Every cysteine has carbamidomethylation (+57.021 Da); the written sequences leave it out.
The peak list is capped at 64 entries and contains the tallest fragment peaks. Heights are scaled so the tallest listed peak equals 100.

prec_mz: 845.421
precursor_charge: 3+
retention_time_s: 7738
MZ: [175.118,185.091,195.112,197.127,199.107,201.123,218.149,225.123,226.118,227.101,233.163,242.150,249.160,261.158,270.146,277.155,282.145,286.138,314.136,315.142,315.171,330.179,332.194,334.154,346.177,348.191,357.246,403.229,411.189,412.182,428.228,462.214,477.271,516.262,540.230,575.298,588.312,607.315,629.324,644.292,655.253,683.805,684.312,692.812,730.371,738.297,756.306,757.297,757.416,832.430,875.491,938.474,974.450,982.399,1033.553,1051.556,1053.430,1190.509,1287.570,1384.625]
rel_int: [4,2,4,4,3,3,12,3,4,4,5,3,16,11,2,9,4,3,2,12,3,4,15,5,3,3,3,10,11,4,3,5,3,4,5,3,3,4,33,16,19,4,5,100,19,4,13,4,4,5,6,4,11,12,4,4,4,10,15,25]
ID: YLSLFWQLVPPSEEDTPEANAK, near certain, 99%
Formula: C117H172N26O37
Cleavages seen: 13 of 21
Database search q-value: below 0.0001
Measured neutral mass: 2533.241 Da
Order not fixed by the main ion series: Y1-L2, S3-L4, F5-Q7, S12-E13, E14-D15, P17-E18, A21-K22
What each peak is: y2 218.149, y3 332.194, y4 403.229, y6 629.324, y6 2+ 315.171, y7 730.371, y9 974.450, y11 1190.509, y12 1287.570, y12 2+ 644.292, y13 1384.625, y13 2+ 692.812, b2 277.155, b4 477.271, b7 938.474, b8 1051.556, y2-NH3 201.123, y13-H2O 2+ 683.805, y13-NH3 2+ 684.312, b3-H2O 346.177, b8-H2O 1033.553, a2 249.160, int. PS 185.091, int. PP 195.112, int. VP 197.127, int. TP 199.107, int. PE 227.101, int. LF-CO 233.163, int. QL 242.150, int. LF 261.158, int. PPS 282.145, int. PSE 314.136, int. WQ 315.142, int. SLF-H2O 330.179, int. FW 334.154, int. SLF 348.191, int. PPSE 411.189, int. PEAN 412.182, int. WQL 428.228, int. FWQ 462.214, int. PPSEE 540.230, int. LFWQ 575.298, int. PPSEED 655.253

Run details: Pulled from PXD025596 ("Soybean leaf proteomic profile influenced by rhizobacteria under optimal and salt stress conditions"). Origin (species): Glycine max. Leaf protein extracted with a plant total protein kit after methanol/acetone washes, tryptic digestion, shotgun LC-MS/MS on Orbitrap, Mascot search against soybean RefSeq. Sample details: material: leaf; setting: growth chamber, vermiculite; time: 28 days after planting. Digest: trypsin. Tandem mass spectra were obtained on Q Exactive HF.